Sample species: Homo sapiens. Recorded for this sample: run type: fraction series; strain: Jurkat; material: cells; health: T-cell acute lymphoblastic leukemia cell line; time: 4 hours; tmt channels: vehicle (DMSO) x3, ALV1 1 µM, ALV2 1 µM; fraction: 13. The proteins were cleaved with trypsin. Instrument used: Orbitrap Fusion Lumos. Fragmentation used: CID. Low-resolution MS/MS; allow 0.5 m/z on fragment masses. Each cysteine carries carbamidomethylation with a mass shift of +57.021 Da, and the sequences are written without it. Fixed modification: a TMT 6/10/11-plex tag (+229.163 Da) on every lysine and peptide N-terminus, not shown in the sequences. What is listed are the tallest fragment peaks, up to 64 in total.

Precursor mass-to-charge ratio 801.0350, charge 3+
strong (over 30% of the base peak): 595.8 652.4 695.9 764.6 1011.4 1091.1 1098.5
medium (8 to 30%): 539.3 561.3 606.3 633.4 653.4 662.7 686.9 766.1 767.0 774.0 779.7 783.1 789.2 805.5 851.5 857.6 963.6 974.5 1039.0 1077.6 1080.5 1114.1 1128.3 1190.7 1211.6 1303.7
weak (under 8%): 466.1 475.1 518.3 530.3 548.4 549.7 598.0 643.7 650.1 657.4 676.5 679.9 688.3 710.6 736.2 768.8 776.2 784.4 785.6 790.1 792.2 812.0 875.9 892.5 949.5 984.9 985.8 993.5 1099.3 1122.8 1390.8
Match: MTVDESGQLISCSMDDT[Formyl]VR (confidence 0.85)
Modifications: formylation on T17
Monoisotopic mass: 2400.0810 Da
Matched intensity: 68%
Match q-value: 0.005
Protein's organism: Homo sapiens
Precursor neutral mass: 2400.083 Da
Fragment ions: y4 518.3, y5 633.4, y6 764.6, y7 851.5, y8 1011.4, y9 1098.5, y9^2+ 549.7, y10 1211.6, y10^2+ 606.3, y11^2+ 662.7, b3 561.3, b4 676.5, b5 805.5, b6 892.5, b7 949.5, b8 1077.6, b8^2+ 539.3, b9 1190.7, b9^2+ 595.8, b10 1303.7, b10^2+ 652.4, b11 1390.8, b11^2+ 695.9, b18^2+ 1114.1, y8-18 993.5, y9-18 1080.5, b11-18^2+ 686.9, y9 M+1 1099.3